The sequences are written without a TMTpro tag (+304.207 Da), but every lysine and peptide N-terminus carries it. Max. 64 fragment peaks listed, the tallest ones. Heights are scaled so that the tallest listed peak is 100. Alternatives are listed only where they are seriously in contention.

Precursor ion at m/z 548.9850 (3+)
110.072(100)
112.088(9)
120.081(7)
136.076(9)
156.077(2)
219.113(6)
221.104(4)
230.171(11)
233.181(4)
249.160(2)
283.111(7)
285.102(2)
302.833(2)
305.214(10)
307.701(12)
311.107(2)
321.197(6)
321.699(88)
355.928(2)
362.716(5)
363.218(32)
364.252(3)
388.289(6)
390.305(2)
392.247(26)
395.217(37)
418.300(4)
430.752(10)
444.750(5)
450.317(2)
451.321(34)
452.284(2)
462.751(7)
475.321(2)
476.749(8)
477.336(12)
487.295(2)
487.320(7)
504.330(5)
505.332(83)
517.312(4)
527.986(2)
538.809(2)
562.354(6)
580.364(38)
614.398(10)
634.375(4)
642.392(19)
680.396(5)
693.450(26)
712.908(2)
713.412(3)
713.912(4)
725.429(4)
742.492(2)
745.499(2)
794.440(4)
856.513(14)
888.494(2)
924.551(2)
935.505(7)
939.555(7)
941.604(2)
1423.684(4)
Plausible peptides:
* SLHM[Oxidation]YLEK (99%)
Mods: oxidation on M4; Molecular formula: C62[13C]14H123N13[15N]4O20S; Calculated mass: 1643.9202 Da; Explained intensity: 74%; Cleavages seen: 7 of 7; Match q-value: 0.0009
Peak identities: 110.072 = Imm-H | 136.076 = Imm-Y | 283.111 = internal M[Oxidation]Y-CO | 285.102 = internal HM[Oxidation] | 305.214 = whole tag | 311.107 = internal M[Oxidation]Y | 321.699 = b3++ | 364.252 = a1 | 392.247 = b1 | 395.217 = b4++ | 451.321 = y1 | 476.749 = b5++ | 477.336 = a2 | 487.320 = b2-H2O | 505.332 = b2 | 562.354 = y2-H2O | 580.364 = y2 | 614.398 = a3 | 642.392 = b3 | 693.450 = y3 | 725.429 = b4-CH4SO | 856.513 = y4 | 888.494 = b5-CH4SO | 939.555 = y5-CH4SO

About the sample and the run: The sample was obtained from Mus musculus. The study examines how protein solubility (the insoluble proteome) changes in mouse white adipose tissue with aging. Soluble and insoluble tissue fractions were labeled with 18-plex TMT, pooled into one mix, and analyzed as a series of basic pH reverse phase fractions. Sample details: run type: fraction series; material: white adipose tissue; fraction: basic pH reverse phase fraction 40. Peptides were generated by digestion with trypsin. Recorded with HCD fragmentation (instrument: Q Exactive HF).